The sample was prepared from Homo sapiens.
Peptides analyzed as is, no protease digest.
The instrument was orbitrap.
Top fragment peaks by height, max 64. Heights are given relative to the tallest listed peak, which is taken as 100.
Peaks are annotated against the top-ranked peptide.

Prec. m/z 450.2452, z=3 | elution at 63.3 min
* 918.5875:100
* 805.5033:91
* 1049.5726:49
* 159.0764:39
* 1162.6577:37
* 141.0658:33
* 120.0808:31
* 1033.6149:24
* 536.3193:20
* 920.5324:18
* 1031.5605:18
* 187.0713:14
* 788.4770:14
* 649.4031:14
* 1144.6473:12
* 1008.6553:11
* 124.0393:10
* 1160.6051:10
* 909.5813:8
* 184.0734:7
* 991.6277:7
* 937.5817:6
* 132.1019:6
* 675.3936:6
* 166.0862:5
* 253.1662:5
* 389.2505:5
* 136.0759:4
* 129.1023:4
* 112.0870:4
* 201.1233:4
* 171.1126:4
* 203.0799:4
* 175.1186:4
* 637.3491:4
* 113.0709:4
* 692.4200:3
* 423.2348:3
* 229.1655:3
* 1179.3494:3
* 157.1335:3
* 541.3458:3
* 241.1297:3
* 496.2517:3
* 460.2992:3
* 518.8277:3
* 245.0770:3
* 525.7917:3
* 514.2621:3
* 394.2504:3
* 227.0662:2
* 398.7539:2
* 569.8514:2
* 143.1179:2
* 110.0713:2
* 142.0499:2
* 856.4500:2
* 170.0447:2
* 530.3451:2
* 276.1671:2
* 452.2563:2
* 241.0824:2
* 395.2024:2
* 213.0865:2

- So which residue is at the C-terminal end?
  L/I, that is, leucine or isoleucine.

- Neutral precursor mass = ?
  Result 1347.714 Da; calc: (m/z − 1.00728) × 3.

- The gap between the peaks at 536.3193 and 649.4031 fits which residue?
  Gap: 113.0838 | Match: leucine or isoleucine (L/I) | Residue mass: 113.0841

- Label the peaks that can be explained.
  132.1019 = y1 +L, 389.2505 = y3 +TR, 536.3193 = y4 +F, 649.4031 = y5 +L, 805.5033 = y6 +R, 918.5875 = y7 +I, 1033.6149 = y8 +D, 1162.6577 = y9 +E, 187.0713 = b2 +GE, 788.4770 = y6-17, 394.2504 = y6-18^2, 1144.6473 = y9-18, 637.3491 = y10-18^2, 159.0764 = a2, 227.0662 = internal ED-18, 245.0770 = internal ED, 514.2621 = internal EDIR, 530.3451 = internal IRLF, 112.0870 = immonium R-17, 120.0808 = immonium F

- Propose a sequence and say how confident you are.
  - GEEDIRLFTRL	0.99

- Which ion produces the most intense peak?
  The peak at m/z 918.5875 comes from y7, that is, the last 7 residues (IRLFTRL), charge 1+.

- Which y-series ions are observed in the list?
  y1, y3, y4, y5, y6, y7, y8 and y9.